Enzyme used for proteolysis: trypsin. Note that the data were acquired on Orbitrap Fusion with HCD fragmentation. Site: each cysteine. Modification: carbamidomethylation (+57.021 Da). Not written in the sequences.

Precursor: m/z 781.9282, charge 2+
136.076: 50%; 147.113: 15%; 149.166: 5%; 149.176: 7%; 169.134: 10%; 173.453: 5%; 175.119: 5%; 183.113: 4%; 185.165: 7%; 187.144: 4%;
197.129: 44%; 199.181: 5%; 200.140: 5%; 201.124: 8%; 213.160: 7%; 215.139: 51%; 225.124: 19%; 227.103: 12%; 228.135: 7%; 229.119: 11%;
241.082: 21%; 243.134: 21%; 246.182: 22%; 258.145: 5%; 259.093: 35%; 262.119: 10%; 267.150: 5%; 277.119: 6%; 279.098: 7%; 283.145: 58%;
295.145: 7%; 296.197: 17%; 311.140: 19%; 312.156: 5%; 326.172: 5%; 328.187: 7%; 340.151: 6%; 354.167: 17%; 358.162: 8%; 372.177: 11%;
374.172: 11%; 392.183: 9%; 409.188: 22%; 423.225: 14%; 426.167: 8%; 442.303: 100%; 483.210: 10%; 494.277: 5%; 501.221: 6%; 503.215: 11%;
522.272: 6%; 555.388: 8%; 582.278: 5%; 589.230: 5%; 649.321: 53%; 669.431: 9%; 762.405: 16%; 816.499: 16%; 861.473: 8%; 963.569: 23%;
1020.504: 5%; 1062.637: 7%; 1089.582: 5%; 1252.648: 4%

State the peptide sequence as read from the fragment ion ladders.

Precursor m/z = 781.9282, charge = 2+, neutral mass = 1561.842 Da.

The y-ion series, read from the C-terminus, with a start of 19.018 (water plus a proton):
y1 147.113: +128.095 = K
y2 246.182: +99.069 = V
y4 442.303: +196.121 = a gap (could be P + V, in either order)
y5 555.388: +113.085 = L/I
y6 669.431: +114.043 = N
y7 816.499: +147.068 = F
y8 963.569: +147.070 = F
y9 1062.637: +99.068 = V
Interval from the last y ion to the full peptide (MH+): 500.21 = an unread stretch

Stepping through the b ions from the N-terminus, beginning from a proton (1.007):
b2 243.134: +242.127 = a gap (could be E + L/I, or K + N, in either order)
b3 372.177: +129.043 = E
b4 501.221: +129.044 = E

Together the steps give [242.127]EEVFFNL[196.121]VK, with each open stretch written as its mass. Any L could be I.

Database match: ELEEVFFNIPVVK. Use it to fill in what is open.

- EL: calculated 242.127, observed 242.127
- PV: calculated 196.121, observed 196.121
Whole peptide: calculated 1561.839 Da, measured 1561.842.

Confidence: 0.99
Peak identities:
147.113	y1
215.139	a2
225.124	b2-18
243.134	b2
246.182	y2
296.197	internal-PVV
340.151	internal-EEV-18
354.167	b3-18
358.162	internal-EEV
372.177	b3
409.188	internal-FFN
442.303	y4
483.210	b4-18
501.221	b4
522.272	internal-FFNI
555.388	y5
582.278	b5-18
669.431	y6
816.499	y7
963.569	y8
1062.637	y9
Probable co-eluting peptide: YFYDIVLPEFEK [z=2] - b2 311.140, y3 423.225, b4 589.230, y5 649.321, y6 762.405, y7 861.473, y9 1089.582, y10 1252.648